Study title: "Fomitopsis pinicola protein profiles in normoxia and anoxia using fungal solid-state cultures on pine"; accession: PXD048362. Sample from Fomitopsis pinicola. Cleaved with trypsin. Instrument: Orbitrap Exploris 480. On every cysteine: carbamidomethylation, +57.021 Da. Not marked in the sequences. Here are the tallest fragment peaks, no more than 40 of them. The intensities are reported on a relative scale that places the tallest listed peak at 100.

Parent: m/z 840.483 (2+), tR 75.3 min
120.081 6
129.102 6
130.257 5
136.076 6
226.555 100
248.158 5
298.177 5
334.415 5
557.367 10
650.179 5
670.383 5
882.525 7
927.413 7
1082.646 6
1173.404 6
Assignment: SPLTSIAQPDIPVTIK
Estimated probability: 90%
Other contenders: nothing close
Modified residues: none
Elemental formula: C76H130N18O24
Calculated mass: 1678.9505 Da
Backbone bonds with an ion: 4 of 15
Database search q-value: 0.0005
Protein match: SEC7 domain-containing protein (FOMPIDRAFT_153144, S8EJQ0)
Neutral mass: 1678.951 Da
Order not shown by the fragments: S1-L3, T4-A7, P9-I11, P12-K16
Explained peaks: 129.10 (y1-H2O); 298.18 (b3); 557.37 (y5); 670.38 (b7); 882.53 (y8)